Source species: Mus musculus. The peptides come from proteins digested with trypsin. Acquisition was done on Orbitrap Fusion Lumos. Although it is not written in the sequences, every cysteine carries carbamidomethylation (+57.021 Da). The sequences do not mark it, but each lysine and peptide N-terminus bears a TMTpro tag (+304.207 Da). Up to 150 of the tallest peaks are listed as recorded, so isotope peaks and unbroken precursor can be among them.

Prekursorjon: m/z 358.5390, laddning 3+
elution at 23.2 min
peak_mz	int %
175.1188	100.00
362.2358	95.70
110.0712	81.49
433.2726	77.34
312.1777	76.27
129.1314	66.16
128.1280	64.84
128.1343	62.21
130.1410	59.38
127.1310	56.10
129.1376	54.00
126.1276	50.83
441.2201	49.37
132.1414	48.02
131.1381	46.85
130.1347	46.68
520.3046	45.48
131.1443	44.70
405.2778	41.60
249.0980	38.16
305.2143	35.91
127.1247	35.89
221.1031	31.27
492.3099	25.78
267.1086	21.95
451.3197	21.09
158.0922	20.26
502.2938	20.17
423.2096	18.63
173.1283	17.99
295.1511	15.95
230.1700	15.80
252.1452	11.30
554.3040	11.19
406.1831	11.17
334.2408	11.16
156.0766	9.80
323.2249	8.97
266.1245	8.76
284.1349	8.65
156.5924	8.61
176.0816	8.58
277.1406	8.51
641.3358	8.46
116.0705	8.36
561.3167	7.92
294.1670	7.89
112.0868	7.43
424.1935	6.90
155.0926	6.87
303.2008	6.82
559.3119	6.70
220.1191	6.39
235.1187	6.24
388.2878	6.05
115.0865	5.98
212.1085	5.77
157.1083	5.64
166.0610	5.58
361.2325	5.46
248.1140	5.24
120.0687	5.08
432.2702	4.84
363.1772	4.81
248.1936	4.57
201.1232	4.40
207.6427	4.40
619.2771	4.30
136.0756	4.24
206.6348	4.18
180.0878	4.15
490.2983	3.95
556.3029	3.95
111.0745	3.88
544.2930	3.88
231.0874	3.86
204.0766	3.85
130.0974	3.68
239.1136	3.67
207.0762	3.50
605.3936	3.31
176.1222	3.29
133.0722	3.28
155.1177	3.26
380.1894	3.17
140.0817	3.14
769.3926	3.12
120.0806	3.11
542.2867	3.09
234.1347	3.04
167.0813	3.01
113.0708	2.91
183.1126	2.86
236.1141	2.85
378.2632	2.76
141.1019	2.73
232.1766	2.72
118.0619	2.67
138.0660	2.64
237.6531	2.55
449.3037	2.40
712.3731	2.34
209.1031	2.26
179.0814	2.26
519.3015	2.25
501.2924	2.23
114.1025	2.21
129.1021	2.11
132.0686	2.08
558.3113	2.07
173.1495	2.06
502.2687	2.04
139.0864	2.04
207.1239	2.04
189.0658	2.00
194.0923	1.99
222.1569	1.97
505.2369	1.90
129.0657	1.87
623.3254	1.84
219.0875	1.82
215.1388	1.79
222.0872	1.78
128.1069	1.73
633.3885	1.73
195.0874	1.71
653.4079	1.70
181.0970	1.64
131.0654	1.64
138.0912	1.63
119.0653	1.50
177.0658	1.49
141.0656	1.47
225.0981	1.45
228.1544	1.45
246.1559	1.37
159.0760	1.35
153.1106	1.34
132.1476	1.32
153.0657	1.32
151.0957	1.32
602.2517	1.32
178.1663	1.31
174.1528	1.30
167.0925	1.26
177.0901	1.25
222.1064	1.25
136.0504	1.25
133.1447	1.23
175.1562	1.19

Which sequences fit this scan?
GASIEHR
ID confidence: almost certain
Other candidates: none

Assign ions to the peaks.
175.1188 [y1] | 362.2358 [b1] | 110.0712 [imm(H)] | 433.2726 [b2] | 312.1777 [y2] | 129.1314 [tag reporter] | 128.1280 [tag reporter] | 128.1343 [tag reporter] | 130.1410 [tag reporter] | 127.1310 [tag reporter] | 129.1376 [tag reporter] | 126.1276 [tag reporter] | 441.2201 [y3] | 132.1414 [tag reporter] | 131.1381 [tag reporter] | 130.1347 [tag reporter] | 520.3046 [b3] | 131.1443 [tag reporter] | 405.2778 [a2] | 249.0980 [EH-H2O internal] | 305.2143 [intact tag] | 127.1247 [tag reporter] | 492.3099 [a3] | 267.1086 [EH internal] | 158.0922 [y1-NH3] | 502.2938 [b3-H2O] | 423.2096 [y3-H2O] | 173.1283 [SI-CO internal] | 295.1511 [y2-NH3] | 554.3040 [y4] | 334.2408 [a1] | 156.5924 [y2^2+] | 641.3358 [y5] | 294.1670 [y2-H2O] | 112.0868 [imm(R-NH3)] | 424.1935 [y3-NH3] | 212.1085 [y3-H2O^2+] | 157.1083 [y1-H2O] | 201.1232 [SI internal] | 111.0745 [imm(H) M+1] | 239.1136 [EH-CO internal] | 605.3936 [a4] | 176.1222 [y1 M+1] | 380.1894 [IEH internal] | 183.1126 [SI-H2O internal] | 712.3731 [y6] | 623.3254 [y5-H2O] | 633.3885 [b4] | 141.0656 [AS-H2O internal] | 159.0760 [AS internal] | 132.1476 [tag reporter] | 133.1447 [tag reporter]

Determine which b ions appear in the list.
b1, b2, b3 and b4.

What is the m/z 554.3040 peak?
Peak at m/z 554.3040, assigned y4: the last 4 residues (IEHR), charge 1+.

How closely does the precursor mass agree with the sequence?
Theory gives m/z 358.5389; the error is then +0.2 ppm.